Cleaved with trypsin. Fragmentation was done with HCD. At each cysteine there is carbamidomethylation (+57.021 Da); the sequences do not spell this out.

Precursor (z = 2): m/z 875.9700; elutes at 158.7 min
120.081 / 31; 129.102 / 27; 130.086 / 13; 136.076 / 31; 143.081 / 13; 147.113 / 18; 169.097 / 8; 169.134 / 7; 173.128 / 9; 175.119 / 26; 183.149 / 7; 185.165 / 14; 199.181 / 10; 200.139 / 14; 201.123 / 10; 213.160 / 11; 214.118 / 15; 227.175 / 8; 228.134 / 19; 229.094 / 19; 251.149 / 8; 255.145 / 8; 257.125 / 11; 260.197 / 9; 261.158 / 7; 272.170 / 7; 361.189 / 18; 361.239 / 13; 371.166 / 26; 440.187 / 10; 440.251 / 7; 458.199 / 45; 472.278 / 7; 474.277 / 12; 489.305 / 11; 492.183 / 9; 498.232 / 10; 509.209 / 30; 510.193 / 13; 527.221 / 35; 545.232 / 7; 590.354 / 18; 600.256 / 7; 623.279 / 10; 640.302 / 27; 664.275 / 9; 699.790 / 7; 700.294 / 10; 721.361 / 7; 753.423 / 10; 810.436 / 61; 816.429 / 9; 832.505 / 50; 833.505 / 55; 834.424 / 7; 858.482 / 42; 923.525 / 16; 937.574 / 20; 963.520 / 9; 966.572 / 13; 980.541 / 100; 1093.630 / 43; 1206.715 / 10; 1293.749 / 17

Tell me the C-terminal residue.
Residue: lysine (K).

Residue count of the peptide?
A total of 16 residues.

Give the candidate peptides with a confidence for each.
(carb)-VNNSSLIGLGYTQTLK
Match confidence: very high, 99%
Next best: none found

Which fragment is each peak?
129.10	y1-H2O
130.09	y1-NH3
136.08	immonium Y
143.08	b1
147.11	y1
173.13	internal-SL-CO
199.18	internal-LI-CO
201.12	internal-SL
227.18	internal-LI
228.13	internal-GLG
229.09	internal-NN
257.13	b2
260.20	y2
361.24	y3
371.17	b3
440.19	b4-H2O
458.20	b4
472.28	y4-NH3
489.31	y4
527.22	b5-H2O
545.23	b5
590.35	y5
640.30	b6-H2O
753.42	y6
810.44	y7
923.53	y8
963.52	y9-NH3
980.54	y9
1093.63	y10
1206.72	y11
1293.75	y12

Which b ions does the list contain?
b1, b2, b3, b4 and b5.

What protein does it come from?
Non-selective voltage-gated ion channel VDAC1 (VDAC1, P21796), residues 237 to 252.